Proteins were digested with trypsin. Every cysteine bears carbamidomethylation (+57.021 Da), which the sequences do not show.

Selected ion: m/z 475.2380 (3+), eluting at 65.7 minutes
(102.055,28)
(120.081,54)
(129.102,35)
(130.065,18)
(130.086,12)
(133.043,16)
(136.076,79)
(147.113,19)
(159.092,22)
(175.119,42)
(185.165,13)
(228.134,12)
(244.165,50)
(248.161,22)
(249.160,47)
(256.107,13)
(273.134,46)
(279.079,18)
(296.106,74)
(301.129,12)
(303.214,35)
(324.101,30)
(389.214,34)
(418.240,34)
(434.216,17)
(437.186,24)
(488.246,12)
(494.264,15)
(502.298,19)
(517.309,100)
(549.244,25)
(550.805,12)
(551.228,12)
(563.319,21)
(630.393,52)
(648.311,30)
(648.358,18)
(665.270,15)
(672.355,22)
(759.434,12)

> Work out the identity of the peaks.
| m/z | ion |
|---|---|
| 147.11 | y1 +K |
| 303.21 | y2 +R |
| 418.24 | y3 +D |
| 517.31 | y4 +V |
| 630.39 | y5 +L |
| 759.43 | y6 +E |
| 494.26 | y8^2 +NN |
| 550.81 | y9^2 +L |
| 324.10 | b2 +CY |
| 437.19 | b3 +L |
| 551.23 | b4 +N |
| 665.27 | b5 +N |
| 129.10 | y1-H2O |
| 130.09 | y1-NH3 |
| 133.04 | a1 |
| 296.11 | a2 |
| 228.13 | int. LN |
| 102.06 | imm E |
| 136.08 | imm Y |

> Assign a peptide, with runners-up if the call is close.
CYLNNELVDRK, almost certain

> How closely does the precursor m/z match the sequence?
The calculated value is m/z 475.2381, and the resulting error is -0.3 ppm.

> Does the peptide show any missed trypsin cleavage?
Count: 1. Location: after R10.

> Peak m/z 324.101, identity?
For m/z 324.101, the assignment is b2: the first 2 residues (CY), charge 1+.